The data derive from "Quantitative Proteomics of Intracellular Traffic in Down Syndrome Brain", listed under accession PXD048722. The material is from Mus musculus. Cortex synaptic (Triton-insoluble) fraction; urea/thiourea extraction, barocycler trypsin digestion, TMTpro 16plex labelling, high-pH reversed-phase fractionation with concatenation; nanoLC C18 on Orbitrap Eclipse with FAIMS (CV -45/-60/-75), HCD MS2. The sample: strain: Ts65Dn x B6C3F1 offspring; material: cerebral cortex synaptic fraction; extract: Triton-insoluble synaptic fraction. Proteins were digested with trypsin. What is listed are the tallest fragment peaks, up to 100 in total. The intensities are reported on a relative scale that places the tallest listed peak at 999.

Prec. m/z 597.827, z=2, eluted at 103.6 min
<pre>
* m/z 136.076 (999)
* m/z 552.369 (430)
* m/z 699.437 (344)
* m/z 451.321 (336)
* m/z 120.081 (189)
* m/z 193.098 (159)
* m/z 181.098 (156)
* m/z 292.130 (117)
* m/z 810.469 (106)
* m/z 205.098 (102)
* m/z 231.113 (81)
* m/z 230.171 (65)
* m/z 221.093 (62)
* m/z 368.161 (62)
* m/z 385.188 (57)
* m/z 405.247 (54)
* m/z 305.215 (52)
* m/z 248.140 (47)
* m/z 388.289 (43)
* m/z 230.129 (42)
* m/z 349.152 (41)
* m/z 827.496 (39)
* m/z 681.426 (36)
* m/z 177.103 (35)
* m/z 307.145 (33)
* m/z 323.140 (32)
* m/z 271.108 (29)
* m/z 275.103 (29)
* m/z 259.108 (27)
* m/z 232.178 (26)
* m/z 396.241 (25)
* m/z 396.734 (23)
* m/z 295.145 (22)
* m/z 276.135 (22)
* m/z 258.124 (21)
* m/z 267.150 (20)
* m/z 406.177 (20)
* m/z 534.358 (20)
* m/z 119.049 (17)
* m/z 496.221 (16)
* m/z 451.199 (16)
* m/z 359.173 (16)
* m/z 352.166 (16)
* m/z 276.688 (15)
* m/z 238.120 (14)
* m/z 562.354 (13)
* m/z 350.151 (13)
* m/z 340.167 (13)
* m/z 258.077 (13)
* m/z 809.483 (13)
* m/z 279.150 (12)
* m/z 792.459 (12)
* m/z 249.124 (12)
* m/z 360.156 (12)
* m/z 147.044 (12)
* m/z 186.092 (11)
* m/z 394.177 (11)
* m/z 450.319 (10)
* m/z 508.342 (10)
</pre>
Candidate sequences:
#1 FGYQFTK[TMTpro]: near certain, 98%
Chemical formula: C52[13C]7H84N10[15N]2O14 | Intensity explained: 79% | From protein: Tropomodulin-2 (Tmod2, Q9JKK7) | Residues: 317-323 | Taxon: Mus musculus | Neutral mass: 1193.639 Da
Assigned peaks:
imm F: 120.08
imm Y: 136.08
a2: 177.10
int. GY-CO: 193.10
b2: 205.10
int. GY: 221.09
int. FT-H2O: 231.11
int. QF-CO: 248.14
int. FT: 249.12
int. QF: 276.14
int. YQ: 292.13
whole tag: 305.22
a3: 340.17
int. GYQ: 349.15
b3-H2O: 350.15
b3: 368.16
y4-H2O²⁺: 405.25
y1: 451.32
b4: 496.22
y2-H2O: 534.36
y2: 552.37
y3-H2O: 681.43
y3: 699.44
y4-H2O: 809.48
y4-NH3: 810.47
y4: 827.50